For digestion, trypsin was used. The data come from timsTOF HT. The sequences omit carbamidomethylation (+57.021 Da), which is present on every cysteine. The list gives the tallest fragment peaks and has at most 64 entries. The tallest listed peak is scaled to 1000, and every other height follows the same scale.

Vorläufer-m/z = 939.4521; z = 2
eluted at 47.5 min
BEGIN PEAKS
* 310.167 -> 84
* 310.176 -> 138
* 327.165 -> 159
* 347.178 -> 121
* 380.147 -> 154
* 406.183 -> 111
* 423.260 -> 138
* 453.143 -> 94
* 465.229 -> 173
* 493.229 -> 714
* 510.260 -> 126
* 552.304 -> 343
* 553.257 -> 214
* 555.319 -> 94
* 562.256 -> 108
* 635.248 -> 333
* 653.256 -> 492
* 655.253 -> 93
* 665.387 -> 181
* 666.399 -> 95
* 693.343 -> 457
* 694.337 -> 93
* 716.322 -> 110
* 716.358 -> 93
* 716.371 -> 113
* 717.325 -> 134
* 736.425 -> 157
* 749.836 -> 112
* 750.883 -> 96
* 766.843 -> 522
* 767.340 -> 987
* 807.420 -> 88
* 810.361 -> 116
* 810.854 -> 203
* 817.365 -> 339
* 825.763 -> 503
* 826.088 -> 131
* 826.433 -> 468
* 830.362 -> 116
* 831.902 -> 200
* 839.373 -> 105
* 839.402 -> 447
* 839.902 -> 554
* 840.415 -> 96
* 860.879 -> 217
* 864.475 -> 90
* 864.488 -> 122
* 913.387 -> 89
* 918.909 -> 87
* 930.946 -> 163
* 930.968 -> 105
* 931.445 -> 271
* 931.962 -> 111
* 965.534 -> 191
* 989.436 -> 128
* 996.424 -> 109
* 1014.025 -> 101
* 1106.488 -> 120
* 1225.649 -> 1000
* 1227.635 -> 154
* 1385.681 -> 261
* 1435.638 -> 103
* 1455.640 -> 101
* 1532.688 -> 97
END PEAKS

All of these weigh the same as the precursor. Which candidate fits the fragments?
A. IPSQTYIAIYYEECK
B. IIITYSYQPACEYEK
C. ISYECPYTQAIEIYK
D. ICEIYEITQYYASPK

C
Matching b and y ions: 0 for A, 0 for B, 15 for C and 0 for D.

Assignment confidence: 99%
Assigned peaks: 310.176 y2; 423.260 y3; 552.304 y4; 665.387 y5; 736.425 y6; 864.488 y7; 965.534 y8; 1225.649 y10; 1385.681 y11; 693.343 y11++; 839.402 y13++; 493.229 b4; 653.256 b5; 913.387 b7; 1455.640 b12; 635.248 b5-H2O; 996.424 b8-H2O; 930.946 p-NH3++; 380.147 SYE internal; 453.143 YEC internal; 839.902 y13++ isotope; 931.445 p-NH3++ isotope